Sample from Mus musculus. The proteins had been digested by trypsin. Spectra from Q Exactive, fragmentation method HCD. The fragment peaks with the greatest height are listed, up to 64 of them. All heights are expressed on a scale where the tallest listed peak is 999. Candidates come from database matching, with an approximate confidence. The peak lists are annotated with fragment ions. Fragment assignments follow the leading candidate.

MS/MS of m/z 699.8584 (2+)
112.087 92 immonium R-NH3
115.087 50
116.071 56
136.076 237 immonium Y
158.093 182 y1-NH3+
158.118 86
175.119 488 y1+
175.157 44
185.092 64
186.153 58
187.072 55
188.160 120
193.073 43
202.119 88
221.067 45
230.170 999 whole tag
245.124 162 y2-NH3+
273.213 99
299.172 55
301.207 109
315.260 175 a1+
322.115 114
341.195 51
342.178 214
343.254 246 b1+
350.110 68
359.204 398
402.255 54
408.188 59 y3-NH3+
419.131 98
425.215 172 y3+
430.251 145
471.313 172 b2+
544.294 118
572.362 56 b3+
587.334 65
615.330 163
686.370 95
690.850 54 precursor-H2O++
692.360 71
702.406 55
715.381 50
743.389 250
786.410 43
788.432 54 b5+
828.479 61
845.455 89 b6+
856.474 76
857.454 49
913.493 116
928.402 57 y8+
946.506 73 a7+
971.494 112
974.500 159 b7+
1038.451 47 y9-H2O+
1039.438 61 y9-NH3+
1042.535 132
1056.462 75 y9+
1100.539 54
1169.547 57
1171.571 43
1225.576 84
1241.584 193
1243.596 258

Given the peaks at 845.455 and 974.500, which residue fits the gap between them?
The difference is 129.045, which corresponds to glutamate (E), residue mass 129.043.

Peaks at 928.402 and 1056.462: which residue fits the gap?
Observed difference: 128.060. Matching residue: glutamine (Q). Residue mass: 128.059.

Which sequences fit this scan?
  [+229.1629]-LQTESGEYSR (confidence 99%)

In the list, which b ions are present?
b1, b2, b3, b5, b6 and b7.

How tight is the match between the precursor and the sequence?
The error is +2.3 ppm, given a calculated m/z of 699.8568.

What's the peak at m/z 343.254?
The ion b1+ accounts for m/z 343.254: the first residue (L), charge 1+.

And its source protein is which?
Myosin-1 (Myh1, Q5SX40), residues 1287 to 1296.